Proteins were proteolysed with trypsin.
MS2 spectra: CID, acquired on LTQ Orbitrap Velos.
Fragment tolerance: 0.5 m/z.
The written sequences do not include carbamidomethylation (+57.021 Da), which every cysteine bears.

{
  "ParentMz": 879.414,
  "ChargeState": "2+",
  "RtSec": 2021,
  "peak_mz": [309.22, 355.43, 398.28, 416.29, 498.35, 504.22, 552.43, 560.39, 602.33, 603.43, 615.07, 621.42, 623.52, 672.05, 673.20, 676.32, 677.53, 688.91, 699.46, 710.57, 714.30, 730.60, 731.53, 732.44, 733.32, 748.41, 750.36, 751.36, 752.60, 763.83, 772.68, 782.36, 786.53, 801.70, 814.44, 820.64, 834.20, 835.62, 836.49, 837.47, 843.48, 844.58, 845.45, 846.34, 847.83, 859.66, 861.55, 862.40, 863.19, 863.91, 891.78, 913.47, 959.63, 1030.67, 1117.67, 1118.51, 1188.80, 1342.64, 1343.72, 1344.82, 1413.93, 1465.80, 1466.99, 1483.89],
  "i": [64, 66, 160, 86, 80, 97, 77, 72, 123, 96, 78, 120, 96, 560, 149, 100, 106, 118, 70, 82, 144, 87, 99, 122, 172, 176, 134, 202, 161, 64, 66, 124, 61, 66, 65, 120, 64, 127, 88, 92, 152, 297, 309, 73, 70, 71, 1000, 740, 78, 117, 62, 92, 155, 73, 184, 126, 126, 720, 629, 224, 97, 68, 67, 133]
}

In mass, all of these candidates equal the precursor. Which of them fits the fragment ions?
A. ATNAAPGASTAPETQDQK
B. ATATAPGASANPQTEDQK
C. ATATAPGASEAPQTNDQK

Result: B, ATATAPGASANPQTEDQK. b and y ions matched: 6 for A, 14 for B and 12 for C.

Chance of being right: 99%
Peak labels: 398.28 = b5-H2O, 416.29 = b5, 552.43 = b7-H2O, 602.33 = y5-H2O, 623.52 = b8-H2O or y12++, 672.05 = y13++, 710.57 = b9-H2O, 731.53 = y6-NH3, 748.41 = y6, 845.45 = y7, 846.34 = y7 13C, 913.47 = b11, 959.63 = y8, 1030.67 = y9, 1117.67 = y10, 1118.51 = y10 13C, 1188.80 = y11, 1342.64 = y13, 1343.72 = y13 13C, 1413.93 = y14, 1465.80 = b16-H2O, 1466.99 = b16-H2O 13C, 1483.89 = b16